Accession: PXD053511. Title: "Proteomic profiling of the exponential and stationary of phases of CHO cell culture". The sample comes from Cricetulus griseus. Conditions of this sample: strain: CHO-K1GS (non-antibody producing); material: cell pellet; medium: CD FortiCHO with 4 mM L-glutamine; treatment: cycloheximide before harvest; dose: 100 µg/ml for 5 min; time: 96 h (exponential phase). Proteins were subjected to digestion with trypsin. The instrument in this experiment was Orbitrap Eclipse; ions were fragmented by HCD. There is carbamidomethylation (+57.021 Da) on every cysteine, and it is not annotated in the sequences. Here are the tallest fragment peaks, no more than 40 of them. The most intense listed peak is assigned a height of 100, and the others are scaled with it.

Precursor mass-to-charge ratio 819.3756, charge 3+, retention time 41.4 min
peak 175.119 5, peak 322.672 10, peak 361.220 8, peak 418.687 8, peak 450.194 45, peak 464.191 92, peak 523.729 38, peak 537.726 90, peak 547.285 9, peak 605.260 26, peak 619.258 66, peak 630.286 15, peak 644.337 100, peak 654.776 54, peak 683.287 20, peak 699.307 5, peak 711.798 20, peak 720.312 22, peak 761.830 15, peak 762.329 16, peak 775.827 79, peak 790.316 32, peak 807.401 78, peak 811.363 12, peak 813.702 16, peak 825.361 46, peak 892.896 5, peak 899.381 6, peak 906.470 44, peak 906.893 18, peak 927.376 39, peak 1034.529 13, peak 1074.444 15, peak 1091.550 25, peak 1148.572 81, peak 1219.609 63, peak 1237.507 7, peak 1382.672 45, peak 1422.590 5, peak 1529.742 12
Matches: {"TRENECHFYAGGQVYPGEVSR": "99%"}
Mods: only the fixed ones | Molecular formula: C105H154N32O35S | Monoisotopic mass: 2455.0975 Da | Mass error: +3.0 ppm | Matched intensity: 85% | Residues whose order the peaks leave open: T1-E5, G17-E18, V19-S20
Assigned peaks:
175.119,y1
322.672,y6^2
361.220,y3
464.191,b7^2
537.726,b8^2
547.285,y5
619.258,b9^2
630.286,b5
644.337,y6
654.776,b10^2
683.287,b11^2
711.798,b12^2
775.827,b13^2
790.316,b6
807.401,y7
813.702,precursor-NH3^3
825.361,b14^2
899.381,a7
906.470,y8
906.893,b15^2
927.376,b7
1034.529,y9
1074.444,b8
1091.550,y10
1148.572,y11
1219.609,y12
1237.507,b9
1382.672,y13
1422.590,b12
1529.742,y14